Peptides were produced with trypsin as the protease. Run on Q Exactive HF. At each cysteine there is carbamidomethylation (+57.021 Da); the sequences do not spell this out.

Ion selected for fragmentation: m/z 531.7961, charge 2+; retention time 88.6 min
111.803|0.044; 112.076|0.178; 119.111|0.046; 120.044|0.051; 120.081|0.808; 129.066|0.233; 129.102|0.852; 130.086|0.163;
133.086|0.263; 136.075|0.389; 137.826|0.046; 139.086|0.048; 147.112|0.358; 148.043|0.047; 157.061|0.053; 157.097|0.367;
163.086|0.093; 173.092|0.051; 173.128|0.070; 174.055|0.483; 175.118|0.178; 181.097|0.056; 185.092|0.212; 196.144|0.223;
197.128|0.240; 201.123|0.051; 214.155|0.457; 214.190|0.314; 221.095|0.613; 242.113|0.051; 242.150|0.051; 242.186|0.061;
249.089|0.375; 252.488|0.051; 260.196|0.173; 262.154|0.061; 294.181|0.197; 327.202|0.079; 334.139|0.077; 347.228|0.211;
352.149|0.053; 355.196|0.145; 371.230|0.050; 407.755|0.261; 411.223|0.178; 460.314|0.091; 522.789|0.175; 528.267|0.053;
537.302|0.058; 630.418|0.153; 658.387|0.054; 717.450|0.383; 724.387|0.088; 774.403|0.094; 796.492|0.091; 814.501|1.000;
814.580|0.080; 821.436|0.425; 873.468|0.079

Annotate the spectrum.
147.112 [y1 +K], 260.196 [y2 +L], 347.228 [y3 +S], 460.314 [y4 +L], 630.418 [y6 +GL], 717.450 [y7 +S], 814.501 [y8 +P], 407.755 [y8 2+], 249.089 [b2 +M(ox)T], 129.102 [y1-H2O], 130.086 [y1-NH3], 242.186 [y2-H2O], 796.492 [y8-H2O], 185.092 [b2-CH4SO], 221.095 [a2], 522.789 [precursor-H2O 2+], 242.113 [int PSG], 355.196 [int PSGL], 371.230 [int SGLL]

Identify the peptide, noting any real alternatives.
M(ox)TPSGLLSLK (99%)

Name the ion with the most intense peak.
The signal at m/z 814.501 corresponds to y8, namely the last 8 residues (PSGLLSLK), charge 1+.

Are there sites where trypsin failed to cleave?
Missed sites: 0.

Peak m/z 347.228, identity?
The peak at m/z 347.228 is y3: the last 3 residues (SLK), charge 1+.

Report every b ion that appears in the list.
b2.